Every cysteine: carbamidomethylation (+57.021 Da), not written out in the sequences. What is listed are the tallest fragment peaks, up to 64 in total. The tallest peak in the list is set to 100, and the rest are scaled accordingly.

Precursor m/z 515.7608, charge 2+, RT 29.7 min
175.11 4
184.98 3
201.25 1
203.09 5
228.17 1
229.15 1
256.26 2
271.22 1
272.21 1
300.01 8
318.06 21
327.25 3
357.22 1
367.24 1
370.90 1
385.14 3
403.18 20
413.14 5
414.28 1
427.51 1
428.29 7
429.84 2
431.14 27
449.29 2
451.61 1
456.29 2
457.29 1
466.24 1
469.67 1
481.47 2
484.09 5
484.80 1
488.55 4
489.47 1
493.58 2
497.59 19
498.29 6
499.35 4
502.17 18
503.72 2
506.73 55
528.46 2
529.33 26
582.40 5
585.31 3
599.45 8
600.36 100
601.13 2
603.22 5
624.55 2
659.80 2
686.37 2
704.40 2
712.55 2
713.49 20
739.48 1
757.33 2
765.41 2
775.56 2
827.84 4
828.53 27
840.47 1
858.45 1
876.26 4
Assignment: DSDIATTATK(+8.01) (99%)
Bond coverage: 7 of 9
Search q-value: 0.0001
Protein match: Large ribosomal subunit protein uL18 (rplR, A6QJ76)
Position in protein: 60-69
Organism: Staphylococcus aureus
Measured neutral mass: 1029.507 Da
Peak identities: [(175.11, "a2"), (184.98, "b2-18"), (203.09, "b2"), (256.26, "y2"), (300.01, "b3-18"), (318.06, "b3"), (327.25, "y3"), (403.18, "a4"), (413.14, "b4-18"), (414.28, "b4-18 isotope"), (428.29, "y4"), (431.14, "b4"), (502.17, "b5"), (506.73, "prec-18^2"), (529.33, "y5"), (582.40, "y6-18"), (585.31, "b6-18"), (600.36, "y6"), (603.22, "b6"), (713.49, "y7"), (757.33, "b8-18"), (828.53, "y8")]

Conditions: Taxon: Staphylococcus aureus subsp. aureus str. Newman. Protease: trypsin. Fragmented by CID. MS2 resolution: low (0.5 m/z tolerance).